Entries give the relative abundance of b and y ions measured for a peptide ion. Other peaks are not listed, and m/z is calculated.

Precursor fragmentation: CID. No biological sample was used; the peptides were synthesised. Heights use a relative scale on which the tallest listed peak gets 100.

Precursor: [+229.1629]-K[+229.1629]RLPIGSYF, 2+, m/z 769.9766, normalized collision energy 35
329.150; 3 y2
416.182; 1 y3
473.203; 2 y4
477.337; 6 b4^2
533.879; 20 b5^2
562.389; 15 b6^2
586.287; 4 y5
587.428; 17 b1
605.905; 33 b7^2
683.340; 24 y6
687.437; 100 b8^2
743.529; 19 b2
796.424; 9 y7
856.613; 10 b3
952.525; 12 y8
953.666; 6 b4
1066.750; 6 b5
1123.772; 4 b6
1210.804; 3 b7

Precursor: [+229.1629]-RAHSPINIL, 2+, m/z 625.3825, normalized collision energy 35
341.203; 2 b4^2
386.271; 3 b1
389.730; 3 b5^2
432.751; 9 y8^2
446.272; 14 b6^2
457.308; 2 b2
503.293; 100 b7^2
559.835; 42 b8^2
569.366; 28 y5
594.367; 11 b3
656.398; 2 y6
681.399; 8 b4
793.457; 2 y7
864.494; 2 y8
891.536; 5 b6
1005.579; 4 b7

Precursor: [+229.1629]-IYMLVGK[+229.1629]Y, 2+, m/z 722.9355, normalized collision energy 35
343.254; 27 b1
506.318; 23 b2
539.339; 8 y2
596.361; 51 y3
632.399; 61 b7^2
637.358; 31 b3
695.429; 100 y4
750.442; 30 b4
808.513; 26 y5
849.511; 33 b5
906.532; 6 b6
939.553; 21 y6
1102.617; 46 y7

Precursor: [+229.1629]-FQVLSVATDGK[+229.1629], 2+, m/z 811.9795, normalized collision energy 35
376.276; 5 y1
377.239; 15 b1
433.297; 100 y2
505.297; 34 b2
548.324; 9 y3
604.366; 36 b3
649.372; 18 y4
717.450; 38 b4
720.409; 43 y5
804.482; 19 b5
819.477; 10 y6
903.550; 17 b6
906.509; 35 y7
974.587; 17 b7
1019.593; 32 y8
1075.635; 6 b8
1118.662; 14 y9
1190.662; 58 b9
1246.720; 11 y10
1247.683; 10 b10

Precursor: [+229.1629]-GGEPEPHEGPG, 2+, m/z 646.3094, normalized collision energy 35
230.114; 3 y3
359.156; 6 y4
467.235; 25 b7^2
473.256; 19 b3
474.707; 1 y9^2
496.215; 4 y5
531.756; 60 b8^2
560.267; 55 b9^2
570.308; 2 b4
593.268; 54 y6
608.793; 7 b10^2
699.351; 100 b5
796.404; 6 b6
819.363; 9 y8
933.463; 17 b7
1062.505; 4 b8
1119.527; 2 b9

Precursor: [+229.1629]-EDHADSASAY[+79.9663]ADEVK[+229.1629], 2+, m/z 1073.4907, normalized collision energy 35
359.213; 8 b1
376.276; 24 y1
474.240; 63 b2
475.344; 33 y2
557.254; 2 b9^2
604.387; 41 y3
611.299; 11 b3
631.797; 2 y9^2
678.769; 2 b10^2
682.336; 13 b4
719.414; 8 y4
732.826; 1 y11^2
771.801; 3 b12^2
790.451; 9 y5
797.363; 100 b5
836.875; 4 y13^2
884.395; 7 b6
885.857; 7 b14^2
894.388; 3 y14^2
955.432; 17 b7
1033.480; 73 y6
1042.464; 50 b8
1104.518; 10 y7
1113.501; 7 b9
1191.550; 17 y8
1262.587; 9 y9
1349.619; 57 y10
1356.531; 6 b10
1427.568; 7 b11
1464.646; 8 y11
1535.683; 7 y12
1542.595; 21 b12
1671.637; 5 b13
1672.742; 32 y13
1770.706; 9 b14
1787.769; 3 y14

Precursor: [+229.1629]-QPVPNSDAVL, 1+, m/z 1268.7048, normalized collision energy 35
358.229; 6 b1
455.282; 6 b2
554.350; 61 b3
715.362; 34 y7
765.446; 8 b5
852.478; 7 b6
911.483; 43 y9
967.505; 97 b7
1038.542; 39 b8
1137.610; 100 b9

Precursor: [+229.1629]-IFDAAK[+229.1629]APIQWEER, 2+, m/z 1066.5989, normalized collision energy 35
304.162; 2 y2
343.254; 7 b1
433.204; 2 y3
490.323; 6 b2
588.363; 4 b7^2
605.350; 49 b3
619.283; 5 y4
636.889; 1 b8^2
676.387; 10 b4
693.431; 9 b9^2
728.909; 5 y10^2
747.424; 13 b5
757.461; 9 b10^2
764.428; 100 y11^2
821.941; 6 y12^2
850.500; 6 b11^2
860.426; 3 y6
895.475; 13 y13^2
915.022; 7 b12^2
957.479; 48 y7
979.543; 12 b13^2
1028.516; 34 y8
1104.682; 30 b6
1175.719; 27 b7
1272.772; 2 b8
1385.856; 17 b9
1456.811; 8 y10
1513.914; 4 b10
1527.848; 37 y11
1642.875; 5 y12
1699.994; 2 b11
1789.943; 9 y13
1829.036; 5 b12
1958.079; 8 b13

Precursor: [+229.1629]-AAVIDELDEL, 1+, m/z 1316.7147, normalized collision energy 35
372.244; 4 b2
471.313; 21 b3
584.397; 16 b4
699.424; 70 b5
828.466; 45 b6
941.551; 30 b7
1056.578; 100 b8
1185.620; 70 b9

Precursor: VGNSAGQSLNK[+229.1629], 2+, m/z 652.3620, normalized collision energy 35
271.140; 5 b3
358.172; 10 b4
376.276; 41 y1
409.750; 4 y5^2
429.209; 13 b5
438.261; 3 y6^2
473.780; 13 y7^2
486.231; 5 b6
490.319; 94 y2
517.296; 14 y8^2
574.317; 23 y9^2
602.828; 46 y10^2
603.403; 63 y3
614.289; 19 b7
690.435; 100 y4
701.321; 7 b8
814.405; 13 b9
818.493; 25 y5
875.515; 97 y6
928.448; 15 b10
946.552; 35 y7
1033.584; 10 y8
1147.627; 9 y9